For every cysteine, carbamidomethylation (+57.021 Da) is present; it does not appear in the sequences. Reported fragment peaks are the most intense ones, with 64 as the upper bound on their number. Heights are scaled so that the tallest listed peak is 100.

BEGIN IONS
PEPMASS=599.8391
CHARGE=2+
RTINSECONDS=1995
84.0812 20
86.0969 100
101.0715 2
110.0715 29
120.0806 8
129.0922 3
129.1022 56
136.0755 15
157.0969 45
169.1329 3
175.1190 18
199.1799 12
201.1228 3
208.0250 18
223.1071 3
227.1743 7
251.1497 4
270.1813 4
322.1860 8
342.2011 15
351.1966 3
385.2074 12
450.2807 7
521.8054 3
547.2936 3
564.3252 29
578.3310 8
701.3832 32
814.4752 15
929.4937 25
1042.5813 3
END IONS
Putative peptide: [Carbamyl]-LLDLHNKFR 0.45; or [Carbamyl]-ILDIHNKFR 0.45
Leucine and isoleucine cannot be told apart here.
Precursor neutral mass: 1197.664 Da
Peak assignments under the best match:
86.0969	immonium L/I
129.1022	a1
157.0969	b1
701.3832	y5
110.0715	immonium H
564.3252	y4
929.4937	y7
84.0812	immonium K-NH3
175.1190	y1
342.2011	internal-LDL
814.4752	y6
385.2074	b3
120.0806	immonium F
322.1860	y2
450.2807	y3
270.1813	b2
251.1497	internal-LH
547.2936	y4-NH3
351.1966	y5^2
1042.5813	y8

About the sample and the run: About 5 ug whole venom digested with an all-in-one trypsin kit, spiked with digested E. coli standard proteins; nanoLC C18 60 min gradient, Q Exactive HF data-dependent top-20 HCD, positive mode. Recorded for this sample: organism: Hemiscolopendra marginata; material: whole venom; extract: tryptic digest with spiked E. coli protein standards. The proteins were cleaved with trypsin. Instrument of acquisition: Q Exactive HF.